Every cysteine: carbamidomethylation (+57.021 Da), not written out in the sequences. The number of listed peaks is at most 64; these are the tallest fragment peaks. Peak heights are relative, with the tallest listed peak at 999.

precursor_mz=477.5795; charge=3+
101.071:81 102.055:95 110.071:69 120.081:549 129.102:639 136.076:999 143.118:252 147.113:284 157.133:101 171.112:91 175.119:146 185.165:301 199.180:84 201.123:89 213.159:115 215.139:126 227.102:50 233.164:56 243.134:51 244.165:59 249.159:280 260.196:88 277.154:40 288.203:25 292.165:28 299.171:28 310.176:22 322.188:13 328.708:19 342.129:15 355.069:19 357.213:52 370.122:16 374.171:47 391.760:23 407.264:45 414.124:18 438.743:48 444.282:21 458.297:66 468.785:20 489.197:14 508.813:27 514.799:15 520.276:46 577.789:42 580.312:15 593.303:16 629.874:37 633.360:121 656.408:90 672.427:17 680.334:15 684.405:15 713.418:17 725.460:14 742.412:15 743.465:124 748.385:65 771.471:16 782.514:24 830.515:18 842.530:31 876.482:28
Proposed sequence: YIDYKDPEFLK
Probability: 99%
Modifications: none; Theoretical neutral mass: 1429.7129 Da; Precursor mass error: +2.6 ppm; Cleavages seen: 8 of 10
Peaks accounted for: imm E = 102.055 | imm F = 120.081 | y1-H2O = 129.102 | imm Y = 136.076 | y1 = 147.113 | int(PE) = 227.102 | a2 = 249.159 | y2 = 260.196 | b2 = 277.154 | int(YK) = 292.165 | int(DPE) = 342.129 | b3-H2O = 374.171 | y3 = 407.264 | y7++ = 438.743 | int(DPEF) = 489.197 | y8++ = 520.276 | y9++ = 577.789 | y5 = 633.360 | y6 = 748.385 | y7 = 876.482

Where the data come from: The enzyme used for digestion was trypsin. Instrument used: Q Exactive HF.